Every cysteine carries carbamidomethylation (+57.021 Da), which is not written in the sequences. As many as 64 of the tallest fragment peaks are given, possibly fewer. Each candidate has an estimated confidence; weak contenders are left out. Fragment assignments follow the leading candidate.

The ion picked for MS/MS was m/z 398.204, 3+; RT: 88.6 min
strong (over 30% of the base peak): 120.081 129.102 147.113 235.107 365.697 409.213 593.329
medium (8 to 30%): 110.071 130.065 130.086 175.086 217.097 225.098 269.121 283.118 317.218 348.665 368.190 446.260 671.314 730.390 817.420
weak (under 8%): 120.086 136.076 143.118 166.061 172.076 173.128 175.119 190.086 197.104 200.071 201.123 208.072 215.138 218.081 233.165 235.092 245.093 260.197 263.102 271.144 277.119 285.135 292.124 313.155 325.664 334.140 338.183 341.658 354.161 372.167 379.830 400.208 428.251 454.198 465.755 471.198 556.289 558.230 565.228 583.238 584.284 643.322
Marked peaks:
- 110.071: imm. H
- 120.081: imm. F
- 129.102: y1-H2O+
- 130.086: y1-NH3+
- 147.113: y1+
- 173.128: int(IS-CO)
- 197.104: int(SH-CO)
- 201.123: int(IS)
- 225.098: int(SH)
- 235.107: a2+
- 245.093: b2-H2O+
- 260.197: y2+
- 263.102: b2+
- 277.119: int(FE)
- 285.135: int(HF)
- 317.218: y3+
- 334.140: int(FEG)
- 338.183: int(ISH)
- 365.697: y6++
- 372.167: int(SHF)
- 400.208: y7-H2O++
- 409.213: y7++
- 428.251: y4-H2O+
- 446.260: y4+
- 465.755: y8++
- 471.198: int(HFEG)
- 593.329: y5+
- 730.390: y6+
- 817.420: y7+
Ranked matches:
* DFISHFEGLK - almost certain, 99%
Calculated mass: 1191.5924 Da
Explained intensity: 69%
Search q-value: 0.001
Order not shown by the fragments: D1-F2

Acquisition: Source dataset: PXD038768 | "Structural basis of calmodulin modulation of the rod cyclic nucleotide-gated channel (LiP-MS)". The sample was prepared from Bos taurus. Sample details: material: rod outer segment membranes. The digestion used trypsin. Spectra were acquired by HCD fragmentation; the instrument was Orbitrap Exploris 480.